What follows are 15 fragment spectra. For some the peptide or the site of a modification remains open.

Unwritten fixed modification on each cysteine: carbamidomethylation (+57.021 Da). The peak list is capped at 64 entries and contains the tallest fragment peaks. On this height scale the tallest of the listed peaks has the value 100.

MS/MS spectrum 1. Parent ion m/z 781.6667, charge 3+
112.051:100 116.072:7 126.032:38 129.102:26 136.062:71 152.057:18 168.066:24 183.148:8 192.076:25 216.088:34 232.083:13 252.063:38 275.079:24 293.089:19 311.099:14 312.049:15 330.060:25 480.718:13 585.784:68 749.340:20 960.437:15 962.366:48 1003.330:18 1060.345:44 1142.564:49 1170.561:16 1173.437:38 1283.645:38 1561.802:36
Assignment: AKDEGKESDPILGTDGS[+79.9663]GDDEK
Confidence: weak, 50%
Close rivals: AKDEGKESDPILGT[+79.9663]DGSGDDEK, very weak, 10%
The site of the modification is ambiguous.
Observed mass: 2341.978 Da
Annotation under the best match:
112.051 100 ?
116.072 7 ?
126.032 38 ?
129.102 26 y1-H2O
136.062 71 ?
152.057 18 ?
168.066 24 ?
183.148 8 ?
192.076 25 ?
216.088 34 ?
232.083 13 ?
252.063 38 ?
275.079 24 ?
293.089 19 ?
311.099 14 ?
312.049 15 ?
330.060 25 ?
480.718 13 b9²⁺
585.784 68 b11²⁺
749.340 20 ?
960.437 15 b9
962.366 48 y10-H3PO4
1003.330 18 y9
1060.345 44 y10
1142.564 49 a11
1170.561 16 b11
1173.437 38 y11
1283.645 38 b12
1561.802 36 ?

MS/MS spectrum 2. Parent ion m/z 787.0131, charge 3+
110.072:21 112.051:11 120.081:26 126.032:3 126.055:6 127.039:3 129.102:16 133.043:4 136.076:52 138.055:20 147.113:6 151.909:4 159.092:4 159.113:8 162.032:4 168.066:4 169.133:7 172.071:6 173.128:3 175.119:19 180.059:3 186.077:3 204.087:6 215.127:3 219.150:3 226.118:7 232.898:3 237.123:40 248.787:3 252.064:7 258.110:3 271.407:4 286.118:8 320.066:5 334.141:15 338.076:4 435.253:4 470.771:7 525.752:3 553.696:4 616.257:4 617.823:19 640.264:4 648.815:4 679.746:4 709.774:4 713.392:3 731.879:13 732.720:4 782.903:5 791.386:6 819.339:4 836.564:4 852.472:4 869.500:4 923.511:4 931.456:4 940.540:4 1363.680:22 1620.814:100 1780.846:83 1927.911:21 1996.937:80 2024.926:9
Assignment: TYS[+79.9663]FCGTVEYMAPEVVNRR
Confidence: moderate, 70%
Close rivals: T[+79.9663]YSFCGTVEYMAPEVVNRR, very weak, 30%
The site of the modification is ambiguous.
Protein match: Ribosomal protein S6 kinase (A0A913WXJ0)
Observed mass: 2358.017 Da
Annotation under the best match:
110.072 21 ?
112.051 11 ?
120.081 26 F immonium
126.032 3 ?
126.055 6 ?
127.039 3 ?
129.102 16 ?
133.043 4 C(cam) immonium
136.076 52 Y immonium
138.055 20 ?
147.113 6 ?
151.909 4 ?
159.092 4 ?
159.113 8 ?
162.032 4 ?
168.066 4 ?
169.133 7 ?
172.071 6 ?
173.128 3 ?
175.119 19 y1
180.059 3 ?
186.077 3 ?
204.087 6 ?
215.127 3 ?
219.150 3 ?
226.118 7 ?
232.898 3 ?
237.123 40 a2
248.787 3 ?
252.064 7 ?
258.110 3 ?
271.407 4 ?
286.118 8 ?
320.066 5 ?
334.141 15 b3-H3PO4
338.076 4 ?
435.253 4 y7²⁺
470.771 7 y8²⁺
525.752 3 ?
553.696 4 ?
616.257 4 ?
617.823 19 y10²⁺
640.264 4 ?
648.815 4 ?
679.746 4 ?
709.774 4 ?
713.392 3 ?
731.879 13 y12²⁺
732.720 4 ?
782.903 5 ?
791.386 6 ?
819.339 4 ?
836.564 4 ?
852.472 4 y7-NH3
869.500 4 y7
923.511 4 y8-NH3
931.456 4 ?
940.540 4 y8
1363.680 22 y11
1620.814 100 y14
1780.846 83 y15
1927.911 21 y16
1996.937 80 y17-H3PO4
2024.926 9 ?

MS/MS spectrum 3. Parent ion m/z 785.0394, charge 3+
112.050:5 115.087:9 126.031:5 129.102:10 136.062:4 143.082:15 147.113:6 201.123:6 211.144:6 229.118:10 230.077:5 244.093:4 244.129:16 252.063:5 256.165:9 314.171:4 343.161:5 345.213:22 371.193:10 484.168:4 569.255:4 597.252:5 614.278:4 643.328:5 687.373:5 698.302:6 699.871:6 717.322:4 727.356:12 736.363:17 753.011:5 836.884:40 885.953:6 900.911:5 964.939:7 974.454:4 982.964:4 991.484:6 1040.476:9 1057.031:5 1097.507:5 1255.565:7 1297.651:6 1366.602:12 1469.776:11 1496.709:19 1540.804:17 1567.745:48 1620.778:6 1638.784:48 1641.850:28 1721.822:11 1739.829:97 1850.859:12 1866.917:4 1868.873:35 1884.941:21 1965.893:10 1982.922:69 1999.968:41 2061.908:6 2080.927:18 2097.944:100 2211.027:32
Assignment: AALDNETAALQGTETGRQT[+79.9663]PTK
Confidence: moderate, 80%
Close rivals: AALDNETAALQGTET[+79.9663]GRQTPTK, very weak, 15%
The site of the modification is ambiguous.
Protein match: Mic1 domain-containing protein (A0A913YMA1)
Observed mass: 2352.096 Da
Annotation under the best match:
112.050 5 ?
115.087 9 a2
126.031 5 ?
129.102 10 y1-H2O
136.062 4 ?
143.082 15 b2
147.113 6 y1
201.123 6 int LD-CO
211.144 6 ?
229.118 10 int LD
230.077 5 int DN
244.093 4 int NE
244.129 16 int TAA
252.063 5 ?
256.165 9 b3
314.171 4 ?
343.161 5 int LDN
345.213 22 y3
371.193 10 b4
484.168 4 ?
569.255 4 ?
597.252 5 b6-NH3
614.278 4 b6
643.328 5 y12-H3PO4²⁺
687.373 5 ?
698.302 6 b7-NH3
699.871 6 y13-H3PO4²⁺
717.322 4 ?
727.356 12 ?
736.363 17 ?
753.011 5 ?
836.884 40 ?
885.953 6 y17-H3PO4²⁺
900.911 5 ?
964.939 7 ?
974.454 4 ?
982.964 4 y18-H2O²⁺
991.484 6 ?
1040.476 9 y19-H2O²⁺
1057.031 5 y20-H3PO4²⁺
1097.507 5 y9
1255.565 7 y11
1297.651 6 ?
1366.602 12 y12-NH3
1469.776 11 y14-H3PO4
1496.709 19 y13
1540.804 17 y15-H3PO4
1567.745 48 y14
1620.778 6 y15-H2O
1638.784 48 y15
1641.850 28 y16-H3PO4
1721.822 11 y16-H2O
1739.829 97 y16
1850.859 12 y17-H2O
1866.917 4 ?
1868.873 35 y17
1884.941 21 y18-H3PO4
1965.893 10 y18-NH3
1982.922 69 y18
1999.968 41 y19-H3PO4
2061.908 6 ?
2080.927 18 y19-NH3
2097.944 100 y19
2211.027 32 y20

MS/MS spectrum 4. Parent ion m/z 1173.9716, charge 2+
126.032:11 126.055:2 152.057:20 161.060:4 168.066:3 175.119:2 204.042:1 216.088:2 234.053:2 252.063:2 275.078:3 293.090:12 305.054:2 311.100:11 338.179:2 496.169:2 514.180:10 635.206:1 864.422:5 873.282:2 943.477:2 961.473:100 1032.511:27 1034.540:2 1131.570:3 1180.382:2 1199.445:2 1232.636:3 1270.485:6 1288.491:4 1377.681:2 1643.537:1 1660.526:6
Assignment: ASGNDS[+79.9663]DDEGSTVAPPSNDIYR
Confidence: weak, 50%
Close rivals: ASGNDSDDEGS[+79.9663]TVAPPSNDIYR, very weak, 20%; AS[+79.9663]GNDSDDEGSTVAPPSNDIYR, very weak, 15%
The site of the modification is ambiguous.
Protein match: Suppressor of forked domain-containing protein (A0A913XZ30)
Observed mass: 2345.929 Da
Annotation under the best match:
126.032 11 ?
126.055 2 ?
152.057 20 ?
161.060 4 ?
168.066 3 ?
175.119 2 y1
204.042 1 ?
216.088 2 ?
234.053 2 ?
252.063 2 ?
275.078 3 ?
293.090 12 ?
305.054 2 ?
311.100 11 ?
338.179 2 y2
496.169 2 ?
514.180 10 ?
635.206 1 ?
864.422 5 y7
873.282 2 b9-H3PO4
943.477 2 ?
961.473 100 y8
1032.511 27 y9
1034.540 2 ?
1131.570 3 y10
1180.382 2 ?
1199.445 2 ?
1232.636 3 y11
1270.485 6 ?
1288.491 4 b14-H3PO4
1377.681 2 ?
1643.537 1 ?
1660.526 6 ?

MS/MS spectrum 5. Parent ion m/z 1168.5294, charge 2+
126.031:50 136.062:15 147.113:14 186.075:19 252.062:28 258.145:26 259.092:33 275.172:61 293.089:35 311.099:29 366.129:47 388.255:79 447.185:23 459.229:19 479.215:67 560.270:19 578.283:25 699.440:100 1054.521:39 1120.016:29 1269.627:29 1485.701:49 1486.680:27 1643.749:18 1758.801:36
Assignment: LSYDVGSESESQTSS[+79.9663]PTLIQK
Confidence: moderate, 80%
Close rivals: LSYDVGSESESQTS[+79.9663]SPTLIQK, very weak, 5%
The site of the modification is ambiguous.
Observed mass: 2335.044 Da
Annotation under the best match:
126.031 50 ?
136.062 15 ?
147.113 14 y1
186.075 19 ?
252.062 28 ?
258.145 26 y2-NH3
259.092 33 ?
275.172 61 y2
293.089 35 ?
311.099 29 ?
366.129 47 int SYD
388.255 79 y3
447.185 23 ?
459.229 19 ?
479.215 67 b4
560.270 19 b5-H2O
578.283 25 b5
699.440 100 y6
1054.521 39 y9
1120.016 29 ?
1269.627 29 y11
1485.701 49 y13
1486.680 27 ?
1643.749 18 ?
1758.801 36 y16

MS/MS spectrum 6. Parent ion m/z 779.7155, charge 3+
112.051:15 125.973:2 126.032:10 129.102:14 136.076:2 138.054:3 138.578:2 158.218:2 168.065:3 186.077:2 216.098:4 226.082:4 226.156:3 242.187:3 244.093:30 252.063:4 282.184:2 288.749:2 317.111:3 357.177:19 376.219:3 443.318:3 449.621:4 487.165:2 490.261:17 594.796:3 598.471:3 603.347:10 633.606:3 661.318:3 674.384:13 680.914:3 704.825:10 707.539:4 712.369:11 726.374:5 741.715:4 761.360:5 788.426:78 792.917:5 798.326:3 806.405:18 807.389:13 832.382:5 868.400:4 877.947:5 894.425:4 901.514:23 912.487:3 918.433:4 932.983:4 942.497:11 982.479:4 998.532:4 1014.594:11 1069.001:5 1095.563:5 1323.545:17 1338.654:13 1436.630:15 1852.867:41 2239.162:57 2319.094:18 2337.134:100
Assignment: NEIKPSKS[+79.9663]DEDLINAINQTK
Confidence: weak, 60%
Close rivals: NEIKPS[+79.9663]KSDEDLINAINQTK, very weak, 35%
The site of the modification is ambiguous.
Protein match: Unconventional myosin-IXb-like (A0A913WQG1)
Observed mass: 2336.125 Da
Annotation under the best match:
112.051 15 ?
125.973 2 ?
126.032 10 ?
129.102 14 y1-H2O
136.076 2 ?
138.054 3 ?
138.578 2 ?
158.218 2 ?
168.065 3 ?
186.077 2 ?
216.098 4 a2
226.082 4 b2-H2O
226.156 3 int KP
242.187 3 int IK
244.093 30 b2
252.063 4 ?
282.184 2 ?
288.749 2 ?
317.111 3 ?
357.177 19 b3
376.219 3 y3
443.318 3 ?
449.621 4 ?
487.165 2 ?
490.261 17 y4
594.796 3 ?
598.471 3 ?
603.347 10 y5
633.606 3 ?
661.318 3 ?
674.384 13 y6
680.914 3 ?
704.825 10 ?
707.539 4 ?
712.369 11 ?
726.374 5 b13-H3PO4²⁺
741.715 4 ?
761.360 5 ?
788.426 78 y7
792.917 5 ?
798.326 3 ?
806.405 18 ?
807.389 13 ?
832.382 5 b14²⁺
868.400 4 ?
877.947 5 y16-H3PO4²⁺
894.425 4 ?
901.514 23 y8
912.487 3 ?
918.433 4 y16-NH3²⁺
932.983 4 ?
942.497 11 ?
982.479 4 y17-NH3²⁺
998.532 4 y18-H3PO4²⁺
1014.594 11 y9
1069.001 5 ?
1095.563 5 ?
1323.545 17 b11
1338.654 13 b12-H3PO4
1436.630 15 b12
1852.867 41 y16
2239.162 57 ?
2319.094 18 ?
2337.134 100 precursor

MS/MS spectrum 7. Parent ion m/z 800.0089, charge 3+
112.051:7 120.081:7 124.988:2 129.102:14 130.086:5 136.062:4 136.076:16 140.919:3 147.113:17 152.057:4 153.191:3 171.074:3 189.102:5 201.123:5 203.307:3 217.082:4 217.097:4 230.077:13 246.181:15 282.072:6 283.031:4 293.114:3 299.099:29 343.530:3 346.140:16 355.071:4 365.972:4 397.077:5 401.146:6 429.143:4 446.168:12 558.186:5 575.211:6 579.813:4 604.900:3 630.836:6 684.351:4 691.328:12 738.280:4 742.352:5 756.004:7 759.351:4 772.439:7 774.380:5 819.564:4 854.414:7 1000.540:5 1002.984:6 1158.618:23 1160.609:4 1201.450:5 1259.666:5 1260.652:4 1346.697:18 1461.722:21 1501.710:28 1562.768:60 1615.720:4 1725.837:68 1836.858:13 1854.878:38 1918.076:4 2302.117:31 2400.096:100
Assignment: DNS[+79.9663]FEYTDSTGTDLHEFIVK
Confidence: very strong, 99%
PTMs: phosphorylation on S3
Molecular formula: C102H149N24O41P
Mass error: -0.0 ppm
Observed mass: 2397.005 Da
Annotation:
112.051 7 ?
120.081 7 F immonium
124.988 2 ?
129.102 14 y1-H2O
130.086 5 y1-NH3
136.062 4 ?
136.076 16 Y immonium
140.919 3 ?
147.113 17 y1
152.057 4 ?
153.191 3 ?
171.074 3 ?
189.102 5 ?
201.123 5 ?
203.307 3 ?
217.082 4 int TD
217.097 4 ?
230.077 13 b2
246.181 15 y2
282.072 6 ?
283.031 4 ?
293.114 3 int EY
299.099 29 b3-H3PO4
343.530 3 ?
346.140 16 ?
355.071 4 ?
365.972 4 ?
397.077 5 b3
401.146 6 ?
429.143 4 ?
446.168 12 b4-H3PO4
558.186 5 ?
575.211 6 b5-H3PO4
579.813 4 y10²⁺
604.900 3 ?
630.836 6 ?
684.351 4 ?
691.328 12 ?
738.280 4 b6-H3PO4
742.352 5 ?
756.004 7 ?
759.351 4 ?
772.439 7 y6
774.380 5 ?
819.564 4 ?
854.414 7 y15-H2O²⁺
1000.540 5 y8
1002.984 6 ?
1158.618 23 y10
1160.609 4 ?
1201.450 5 ?
1259.666 5 y11
1260.652 4 ?
1346.697 18 y12
1461.722 21 y13
1501.710 28 ?
1562.768 60 y14
1615.720 4 ?
1725.837 68 y15
1836.858 13 y16-H2O
1854.878 38 y16
1918.076 4 ?
2302.117 31 ?
2400.096 100 ?

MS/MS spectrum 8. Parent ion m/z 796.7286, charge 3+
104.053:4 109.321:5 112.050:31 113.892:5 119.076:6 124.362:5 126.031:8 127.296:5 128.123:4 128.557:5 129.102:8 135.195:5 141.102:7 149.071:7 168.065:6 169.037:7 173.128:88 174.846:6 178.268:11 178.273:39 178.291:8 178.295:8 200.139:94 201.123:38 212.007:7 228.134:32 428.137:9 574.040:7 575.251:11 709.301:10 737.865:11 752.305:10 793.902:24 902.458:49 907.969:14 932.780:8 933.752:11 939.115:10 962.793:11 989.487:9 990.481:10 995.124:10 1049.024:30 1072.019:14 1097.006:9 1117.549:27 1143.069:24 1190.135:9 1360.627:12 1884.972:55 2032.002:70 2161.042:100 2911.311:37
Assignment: NLEM[+15.9949]ANLLLDQGASPDSVDKNK
Confidence: strong, 90%
PTMs: oxidation on M4
Molecular formula: C99H166N28O38S
Mass error: +0.0 ppm
Observed mass: 2387.164 Da
Annotation:
104.053 4 M immonium
109.321 5 ?
112.050 31 ?
113.892 5 ?
119.076 6 ?
124.362 5 ?
126.031 8 ?
127.296 5 ?
128.123 4 ?
128.557 5 ?
129.102 8 y1-H2O
135.195 5 ?
141.102 7 ?
149.071 7 ?
168.065 6 ?
169.037 7 ?
173.128 88 ?
174.846 6 ?
178.268 11 ?
178.273 39 ?
178.291 8 ?
178.295 8 ?
200.139 94 a2
201.123 38 ?
212.007 7 ?
228.134 32 b2
428.137 9 ?
574.040 7 ?
575.251 11 b5
709.301 10 ?
737.865 11 ?
752.305 10 ?
793.902 24 y15²⁺
902.458 49 y8
907.969 14 ?
932.780 8 ?
933.752 11 ?
939.115 10 ?
962.793 11 ?
989.487 9 y9
990.481 10 ?
995.124 10 ?
1049.024 30 ?
1072.019 14 y20-H2O²⁺
1097.006 9 ?
1117.549 27 y11
1143.069 24 ?
1190.135 9 ?
1360.627 12 y13
1884.972 55 y18
2032.002 70 y19
2161.042 100 y20
2911.311 37 ?

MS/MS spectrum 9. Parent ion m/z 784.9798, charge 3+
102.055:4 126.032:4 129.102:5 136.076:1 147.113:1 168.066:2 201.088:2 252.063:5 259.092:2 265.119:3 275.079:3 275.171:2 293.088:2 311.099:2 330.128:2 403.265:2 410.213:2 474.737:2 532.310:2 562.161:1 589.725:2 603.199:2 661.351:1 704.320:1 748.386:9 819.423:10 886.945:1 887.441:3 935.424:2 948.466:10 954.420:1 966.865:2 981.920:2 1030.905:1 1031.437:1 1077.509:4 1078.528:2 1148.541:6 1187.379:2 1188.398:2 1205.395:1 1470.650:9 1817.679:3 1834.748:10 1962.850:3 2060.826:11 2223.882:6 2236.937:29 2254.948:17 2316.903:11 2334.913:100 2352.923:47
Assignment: EYKDS[+79.9663]EDEEAEEASEEKQK
Confidence: very strong, 99%
PTMs: phosphorylation on S5
Molecular formula: C92H142N23O47P
Mass error: +0.4 ppm
Protein match: ENTH domain-containing protein (A0A913Y584)
Observed mass: 2351.918 Da
Annotation:
102.055 4 a1
126.032 4 ?
129.102 5 y1-H2O
136.076 1 Y immonium
147.113 1 y1
168.066 2 ?
201.088 2 ?
252.063 5 ?
259.092 2 ?
265.119 3 a2
275.079 3 ?
275.171 2 y2
293.088 2 ?
311.099 2 ?
330.128 2 int EEA
403.265 2 y3
410.213 2 y7²⁺
474.737 2 y8²⁺
532.310 2 y4
562.161 1 ?
589.725 2 b10-H3PO4²⁺
603.199 2 b9²⁺
661.351 1 y5
704.320 1 ?
748.386 9 y6
819.423 10 y7
886.945 1 ?
887.441 3 ?
935.424 2 ?
948.466 10 y8
954.420 1 ?
966.865 2 y16²⁺
981.920 2 y17-H3PO4²⁺
1030.905 1 y17²⁺
1031.437 1 ?
1077.509 4 y9
1078.528 2 ?
1148.541 6 y10
1187.379 2 b9-H2O
1188.398 2 ?
1205.395 1 b9
1470.650 9 ?
1817.679 3 y15
1834.748 10 y16-H3PO4
1962.850 3 y17-H3PO4
2060.826 11 y17
2223.882 6 y18
2236.937 29 ?
2254.948 17 ?
2316.903 11 ?
2334.913 100 ?
2352.923 47 precursor

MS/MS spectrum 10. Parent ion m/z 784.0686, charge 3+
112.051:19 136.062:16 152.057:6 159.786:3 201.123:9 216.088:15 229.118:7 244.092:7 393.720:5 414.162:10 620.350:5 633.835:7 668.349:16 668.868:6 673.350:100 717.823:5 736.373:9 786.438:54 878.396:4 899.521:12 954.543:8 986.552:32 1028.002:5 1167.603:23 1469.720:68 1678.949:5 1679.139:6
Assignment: EVLVRDELS[+79.9663]GSVSILPSNDIK
Confidence: moderate, 65%
Close rivals: EVLVRDELSGS[+79.9663]VSILPSNDIK, very weak, 25%
The site of the modification is ambiguous.
Protein match: DUF885 domain-containing protein (A0A913WUT2)
Observed mass: 2349.184 Da
Annotation under the best match:
112.051 19 ?
136.062 16 ?
152.057 6 ?
159.786 3 ?
201.123 9 a2
216.088 15 ?
229.118 7 b2
244.092 7 ?
393.720 5 y7²⁺
414.162 10 int PSND
620.350 5 ?
633.835 7 b12-H3PO4²⁺
668.349 16 ?
668.868 6 ?
673.350 100 y6
717.823 5 b13-NH3²⁺
736.373 9 ?
786.438 54 y7
878.396 4 ?
899.521 12 y8
954.543 8 ?
986.552 32 y9
1028.002 5 ?
1167.603 23 b11-H3PO4
1469.720 68 ?
1678.949 5 ?
1679.139 6 ?

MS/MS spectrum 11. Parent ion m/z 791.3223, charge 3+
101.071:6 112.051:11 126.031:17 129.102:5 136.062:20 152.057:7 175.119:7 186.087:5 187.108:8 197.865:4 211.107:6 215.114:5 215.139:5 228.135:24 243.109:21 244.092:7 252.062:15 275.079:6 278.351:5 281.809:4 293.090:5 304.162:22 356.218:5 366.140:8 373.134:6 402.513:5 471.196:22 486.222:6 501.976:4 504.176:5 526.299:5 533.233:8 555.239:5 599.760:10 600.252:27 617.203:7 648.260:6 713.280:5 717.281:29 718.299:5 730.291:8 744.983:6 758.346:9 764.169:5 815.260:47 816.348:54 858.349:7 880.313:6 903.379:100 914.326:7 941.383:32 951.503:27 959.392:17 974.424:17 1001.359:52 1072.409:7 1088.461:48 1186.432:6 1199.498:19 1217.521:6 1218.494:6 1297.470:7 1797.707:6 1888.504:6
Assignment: INEEDEQTVQNASVS[+79.9663]DNDER
Confidence: very strong, 99%
PTMs: phosphorylation on S15
Molecular formula: C89H143N28O46P
Mass error: +0.1 ppm
Protein match: Phosphofurin acidic cluster sorting protein 2 (A0A913WVT1)
Observed mass: 2370.945 Da
Annotation:
101.071 6 Q immonium
112.051 11 ?
126.031 17 ?
129.102 5 ?
136.062 20 ?
152.057 7 ?
175.119 7 y1
186.087 5 int NA
187.108 8 int SV
197.865 4 ?
211.107 6 b2-NH3
215.114 5 int QN-CO
215.139 5 ?
228.135 24 b2
243.109 21 int QN
244.092 7 int NE
252.062 15 ?
275.079 6 ?
278.351 5 ?
281.809 4 ?
293.090 5 ?
304.162 22 y2
356.218 5 ?
366.140 8 ?
373.134 6 int NEE
402.513 5 ?
471.196 22 ?
486.222 6 b4
501.976 4 ?
504.176 5 ?
526.299 5 ?
533.233 8 y4
555.239 5 ?
599.760 10 ?
600.252 27 ?
617.203 7 ?
648.260 6 y5
713.280 5 ?
717.281 29 y6-H3PO4
718.299 5 ?
730.291 8 b6
744.983 6 ?
758.346 9 ?
764.169 5 ?
815.260 47 y6
816.348 54 y7-H3PO4
858.349 7 b7
880.313 6 ?
903.379 100 y8-H3PO4
914.326 7 y7
941.383 32 b8-H2O
951.503 27 ?
959.392 17 b8
974.424 17 y9-H3PO4
1001.359 52 y8
1072.409 7 ?
1088.461 48 y10-H3PO4
1186.432 6 y10
1199.498 19 ?
1217.521 6 ?
1218.494 6 ?
1297.470 7 y11-NH3
1797.707 6 ?
1888.504 6 ?

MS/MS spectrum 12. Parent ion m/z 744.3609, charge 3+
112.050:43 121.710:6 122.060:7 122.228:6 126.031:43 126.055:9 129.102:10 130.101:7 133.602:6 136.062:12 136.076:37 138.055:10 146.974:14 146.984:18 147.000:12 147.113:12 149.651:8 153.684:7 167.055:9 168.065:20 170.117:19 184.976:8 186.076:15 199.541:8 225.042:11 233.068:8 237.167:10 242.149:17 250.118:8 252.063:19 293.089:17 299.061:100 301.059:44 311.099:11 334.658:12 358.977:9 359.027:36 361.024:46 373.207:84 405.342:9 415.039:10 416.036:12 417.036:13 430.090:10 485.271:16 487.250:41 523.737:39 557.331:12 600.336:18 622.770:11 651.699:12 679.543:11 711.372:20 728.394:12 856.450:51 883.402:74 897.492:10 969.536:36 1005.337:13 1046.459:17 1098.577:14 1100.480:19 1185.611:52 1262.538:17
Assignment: RPDANNTNYSELQQLNPEK
Confidence: very strong, 99%
PTMs: none
Molecular formula: C93H147N29O35
Mass error: -0.3 ppm
Observed mass: 2230.061 Da
Annotation:
112.050 43 ?
121.710 6 ?
122.060 7 ?
122.228 6 ?
126.031 43 ?
126.055 9 ?
129.102 10 y1-H2O
130.101 7 ?
133.602 6 ?
136.062 12 ?
136.076 37 Y immonium
138.055 10 ?
146.974 14 ?
146.984 18 ?
147.000 12 ?
147.113 12 y1
149.651 8 ?
153.684 7 ?
167.055 9 ?
168.065 20 ?
170.117 19 ?
184.976 8 ?
186.076 15 ?
199.541 8 ?
225.042 11 ?
233.068 8 ?
237.167 10 ?
242.149 17 int LQ
250.118 8 ?
252.063 19 ?
293.089 17 ?
299.061 100 ?
301.059 44 ?
311.099 11 ?
334.658 12 b6²⁺
358.977 9 ?
359.027 36 ?
361.024 46 ?
373.207 84 y3
405.342 9 ?
415.039 10 ?
416.036 12 ?
417.036 13 ?
430.090 10 ?
485.271 16 y8²⁺
487.250 41 y4
523.737 39 b9²⁺
557.331 12 ?
600.336 18 y5
622.770 11 b11-H2O²⁺
651.699 12 ?
679.543 11 ?
711.372 20 y6-NH3
728.394 12 y6
856.450 51 y7
883.402 74 b8
897.492 10 ?
969.536 36 y8
1005.337 13 ?
1046.459 17 b9
1098.577 14 y9
1100.480 19 ?
1185.611 52 y10
1262.538 17 b11

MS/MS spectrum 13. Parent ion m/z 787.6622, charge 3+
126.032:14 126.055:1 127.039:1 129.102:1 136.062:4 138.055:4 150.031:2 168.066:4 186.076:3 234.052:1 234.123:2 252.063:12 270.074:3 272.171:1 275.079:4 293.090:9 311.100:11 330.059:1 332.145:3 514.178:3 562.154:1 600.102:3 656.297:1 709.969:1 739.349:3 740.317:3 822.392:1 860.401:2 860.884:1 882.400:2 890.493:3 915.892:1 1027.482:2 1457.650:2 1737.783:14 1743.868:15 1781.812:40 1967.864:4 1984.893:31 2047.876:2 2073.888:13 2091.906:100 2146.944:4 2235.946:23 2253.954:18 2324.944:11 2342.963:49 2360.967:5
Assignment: unidentified
Observed mass: 2359.965 Da

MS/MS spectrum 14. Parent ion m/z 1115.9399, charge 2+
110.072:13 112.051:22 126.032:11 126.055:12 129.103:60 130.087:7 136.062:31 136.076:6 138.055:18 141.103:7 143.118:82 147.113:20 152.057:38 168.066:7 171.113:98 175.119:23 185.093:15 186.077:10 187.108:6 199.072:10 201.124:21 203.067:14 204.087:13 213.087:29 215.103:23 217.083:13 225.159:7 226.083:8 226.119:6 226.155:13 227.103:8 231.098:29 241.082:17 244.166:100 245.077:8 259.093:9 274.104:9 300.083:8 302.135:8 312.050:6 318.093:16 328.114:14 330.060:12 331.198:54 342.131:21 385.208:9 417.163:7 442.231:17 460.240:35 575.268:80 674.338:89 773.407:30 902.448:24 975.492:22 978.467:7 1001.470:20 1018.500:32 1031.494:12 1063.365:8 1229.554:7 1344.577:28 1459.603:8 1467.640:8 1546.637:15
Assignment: AVVDSDSDDS[+79.9663]EEEVVDESPK
Confidence: very strong, 98%
PTMs: phosphorylation on S10
Molecular formula: C86H136N21O46P
Mass error: -1.5 ppm
Protein match: Activated RNA polymerase II transcriptional coactivator p15 (A0A913XQD3)
Observed mass: 2229.865 Da
Annotation:
110.072 13 ?
112.051 22 ?
126.032 11 ?
126.055 12 ?
129.103 60 y1-H2O
130.087 7 y1-NH3
136.062 31 ?
136.076 6 ?
138.055 18 ?
141.103 7 ?
143.118 82 a2
147.113 20 y1
152.057 38 ?
168.066 7 ?
171.113 98 b2
175.119 23 ?
185.093 15 int SP
186.077 10 ?
187.108 6 int VD-CO
199.072 10 int ES-H2O
201.124 21 ?
203.067 14 int DS
204.087 13 ?
213.087 29 ?
215.103 23 int VD
217.083 13 int ES
225.159 7 ?
226.083 8 ?
226.119 6 ?
226.155 13 y2-H2O
227.103 8 ?
231.098 29 int EE-CO
241.082 17 int EE-H2O
244.166 100 y2
245.077 8 int DE
259.093 9 int EE
274.104 9 ?
300.083 8 int DSD-H2O
302.135 8 int VDS
312.050 6 ?
318.093 16 int DSD
328.114 14 ?
330.060 12 ?
331.198 54 y3
342.131 21 ?
385.208 9 b4
417.163 7 int VDSD
442.231 17 y4-H2O
460.240 35 y4
575.268 80 y5
674.338 89 y6
773.407 30 y7
902.448 24 y8
975.492 22 ?
978.467 7 ?
1001.470 20 ?
1018.500 32 ?
1031.494 12 y9
1063.365 8 ?
1229.554 7 y11-H3PO4
1344.577 28 y12-H3PO4
1459.603 8 y13-H3PO4
1467.640 8 ?
1546.637 15 y14-H3PO4

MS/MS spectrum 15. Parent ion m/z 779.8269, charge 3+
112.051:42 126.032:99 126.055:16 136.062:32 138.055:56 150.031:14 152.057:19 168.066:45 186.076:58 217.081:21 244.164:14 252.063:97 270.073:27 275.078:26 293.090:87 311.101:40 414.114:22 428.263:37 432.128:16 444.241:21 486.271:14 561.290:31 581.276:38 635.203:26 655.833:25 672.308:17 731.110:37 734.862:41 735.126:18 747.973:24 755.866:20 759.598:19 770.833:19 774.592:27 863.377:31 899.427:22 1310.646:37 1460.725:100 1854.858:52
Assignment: unassigned
Observed mass: 2336.459 Da

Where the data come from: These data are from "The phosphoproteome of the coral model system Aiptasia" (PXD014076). The sample comes from Exaiptasia diaphana. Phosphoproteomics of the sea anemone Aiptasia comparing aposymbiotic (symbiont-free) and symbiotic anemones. Protein cleavage by trypsin. Fragment m/z values are singly charged equivalents where a charge could be assigned, and as recorded otherwise.